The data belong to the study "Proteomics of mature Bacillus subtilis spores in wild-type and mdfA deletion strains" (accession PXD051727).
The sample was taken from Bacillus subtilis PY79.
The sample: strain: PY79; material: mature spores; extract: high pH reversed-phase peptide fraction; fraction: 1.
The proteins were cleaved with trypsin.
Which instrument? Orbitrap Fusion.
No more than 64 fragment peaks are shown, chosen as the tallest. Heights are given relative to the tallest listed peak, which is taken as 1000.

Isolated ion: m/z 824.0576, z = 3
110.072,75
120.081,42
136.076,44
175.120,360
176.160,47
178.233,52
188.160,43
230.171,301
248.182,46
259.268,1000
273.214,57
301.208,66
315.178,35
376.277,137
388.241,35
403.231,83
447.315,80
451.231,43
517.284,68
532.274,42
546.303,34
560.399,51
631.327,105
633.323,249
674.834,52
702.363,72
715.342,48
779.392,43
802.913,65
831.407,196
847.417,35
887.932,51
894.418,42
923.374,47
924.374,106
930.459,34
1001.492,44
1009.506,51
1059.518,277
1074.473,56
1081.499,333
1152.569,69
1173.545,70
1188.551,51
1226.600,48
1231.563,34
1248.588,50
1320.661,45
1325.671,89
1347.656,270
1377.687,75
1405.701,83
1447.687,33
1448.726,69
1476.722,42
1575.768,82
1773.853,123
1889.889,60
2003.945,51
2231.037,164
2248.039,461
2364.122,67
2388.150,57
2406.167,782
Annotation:
175.120 y1 +R
403.231 y3 +LD
532.274 y4 +E
633.323 y5 +T
847.417 y7 +VD
301.208 b1 +[+229.1629]-A
388.241 b2 +S
517.284 b3 +E
631.327 b4 +N
702.363 b5 +A
831.407 b6 +E
1081.499 b8 +ID[+21.9819]
1476.722 b12
930.459 y8-CH4SO
1001.492 y9-CH4SO
1226.600 y11-CH4SO
1325.671 y12-CH4SO
1575.768 y14-CH4SO
1889.889 y17-CH4SO
1773.853 b15-CH4SO
2003.945 b17-CH4SO
273.214 a1
1448.726 a12
230.171 cleaved tag
Matches:
  [+229.1629]-ASENAEIDVPQAM[+15.9949]VDTELDR + a sodium ion in place of a proton (+21.982 Da) (site open) - strong, 90%